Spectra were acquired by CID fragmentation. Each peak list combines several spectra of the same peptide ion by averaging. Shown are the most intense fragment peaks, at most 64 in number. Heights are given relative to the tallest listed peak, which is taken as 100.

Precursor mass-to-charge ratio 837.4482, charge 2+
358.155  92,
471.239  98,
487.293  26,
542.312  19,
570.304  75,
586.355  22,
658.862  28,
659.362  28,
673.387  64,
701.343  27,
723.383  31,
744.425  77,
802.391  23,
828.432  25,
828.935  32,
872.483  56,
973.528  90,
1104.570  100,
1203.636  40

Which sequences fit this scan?
DIELVMTQASVSRPK
Confidence: 0.99

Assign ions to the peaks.
y10 = 1104.570; b4 = 471.239; b3 = 358.155; y9 = 973.528; y7 = 744.425; b5 = 570.304; y6 = 673.387; y8 = 872.483; y11 = 1203.636; prec-H2O++ M+1 = 828.935; y13++ = 723.383; y12++ M+1 = 659.362; y12++ = 658.862; b6 = 701.343; y4 = 487.293; prec-H2O++ = 828.432; b7 = 802.391; y5 = 586.355; a5 = 542.312

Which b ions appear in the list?
b3, b4, b5, b6 and b7.

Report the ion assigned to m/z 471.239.
The ion at m/z 471.239 is b4, corresponding to the first 4 residues (DIEL), charge 1+.

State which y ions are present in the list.
y4, y5, y6, y7, y8, y9, y10, y11, y12 and y13.